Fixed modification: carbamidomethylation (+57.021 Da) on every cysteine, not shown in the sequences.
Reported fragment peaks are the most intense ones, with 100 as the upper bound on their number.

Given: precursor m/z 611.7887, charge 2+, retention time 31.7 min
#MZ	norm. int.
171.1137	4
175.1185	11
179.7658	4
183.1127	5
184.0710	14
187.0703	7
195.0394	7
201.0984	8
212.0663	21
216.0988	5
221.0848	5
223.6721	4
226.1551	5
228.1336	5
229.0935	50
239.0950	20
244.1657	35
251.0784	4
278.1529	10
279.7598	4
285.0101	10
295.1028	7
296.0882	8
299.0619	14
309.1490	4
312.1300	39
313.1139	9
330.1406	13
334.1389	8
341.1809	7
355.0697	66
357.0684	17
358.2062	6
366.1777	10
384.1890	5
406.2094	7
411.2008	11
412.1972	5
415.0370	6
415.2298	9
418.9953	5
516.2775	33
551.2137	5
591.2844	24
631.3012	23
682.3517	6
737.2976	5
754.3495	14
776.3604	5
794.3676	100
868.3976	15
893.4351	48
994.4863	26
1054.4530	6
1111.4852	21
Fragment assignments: 244.1657 y2 | 358.2062 y3 | 415.2298 y4 | 516.2775 y5 | 631.3012 y6 | 794.3676 y7 | 893.4351 y8 | 994.4863 y9 | 229.0935 b2 | 330.1406 b3 | 226.1551 y2-H2O | 341.1809 y3-NH3 | 776.3604 y7-H2O | 212.0663 b2-NH3 | 312.1300 b3-H2O | 313.1139 b3-NH3 | 411.2008 b4-H2O | 201.0984 a2 | 216.0988 NT internal
Assignment: NNTVYDTGNPK
Assignment confidence: 99%
Molecular formula: C51H79N15O20 | Calculated monoisotopic mass: 1221.5626 Da | Cleavages seen: 8 of 10 | Protein match: UTP--glucose-1-phosphate uridylyltransferase (galF, O67602) | Organism: Aquifex aeolicus | Observed mass: 1221.563 Da | Cleavage: one end was not made by the enzyme

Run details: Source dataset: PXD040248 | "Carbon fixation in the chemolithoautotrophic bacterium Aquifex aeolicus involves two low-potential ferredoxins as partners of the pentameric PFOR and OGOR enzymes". The biological material was derived from Aquifex aeolicus. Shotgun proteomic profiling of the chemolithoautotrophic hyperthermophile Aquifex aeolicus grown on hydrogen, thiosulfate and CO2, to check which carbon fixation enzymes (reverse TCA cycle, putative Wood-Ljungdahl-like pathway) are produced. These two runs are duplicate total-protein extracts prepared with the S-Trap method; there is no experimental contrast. Recorded for this sample: strain: VF5; material: cells; medium: SME mineral medium with thiosulfate under H2/CO2; time: late exponential phase; extract: total protein extract (5% SDS), S-Trap digestion. Protein digestion was performed with trypsin. The instrument was Q Exactive, and the fragmentation method was HCD.